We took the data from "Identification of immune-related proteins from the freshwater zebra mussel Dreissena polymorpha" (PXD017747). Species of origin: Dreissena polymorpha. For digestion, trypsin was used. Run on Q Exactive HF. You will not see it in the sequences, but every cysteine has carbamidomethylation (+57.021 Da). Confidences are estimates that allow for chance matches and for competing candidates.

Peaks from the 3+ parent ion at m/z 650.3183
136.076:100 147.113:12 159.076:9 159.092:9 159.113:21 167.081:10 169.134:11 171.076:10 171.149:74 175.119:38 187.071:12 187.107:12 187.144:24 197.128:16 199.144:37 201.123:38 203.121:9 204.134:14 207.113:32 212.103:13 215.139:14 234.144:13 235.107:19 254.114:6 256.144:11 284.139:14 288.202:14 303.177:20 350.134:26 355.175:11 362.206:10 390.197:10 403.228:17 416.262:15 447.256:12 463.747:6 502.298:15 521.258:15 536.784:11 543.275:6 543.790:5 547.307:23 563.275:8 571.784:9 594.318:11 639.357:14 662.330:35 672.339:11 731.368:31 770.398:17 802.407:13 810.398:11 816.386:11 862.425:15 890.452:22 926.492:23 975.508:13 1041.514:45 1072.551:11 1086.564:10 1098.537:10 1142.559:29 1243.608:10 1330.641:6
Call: VVYADASTTN(+0.98)GVMHVIDR [99%]
Modified residues: deamidation on N10
Precursor mass error: -1.5 ppm
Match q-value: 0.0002
Protein: FAS1 domain-containing protein (DPMN_120420, A0A9D4GN94)
Protein positions: 290-307
Protein's organism: Dreissena polymorpha
Residues the ladder does not order: A4-A6, G11-V12, I16-D17
Annotation: imm. Y = 136.076, internal AS = 159.076, a(2) = 171.149, y(1) = 175.119, internal AD = 187.071, b(2) = 199.144, internal YA-28 = 207.113, internal YA = 235.107, internal YAD = 350.134, b(3) = 362.206, y(3) = 403.228, y(8)^2+ = 463.747, y(4) = 502.298, y(9)^2+ = 521.258, y(10)-17^2+ = 563.275, y(10)^2+ = 571.784, y(5) = 639.357, y(6) = 770.398, y(8) = 926.492, y(9) = 1041.514, y(10) = 1142.559, y(11) = 1243.608, y(12) = 1330.641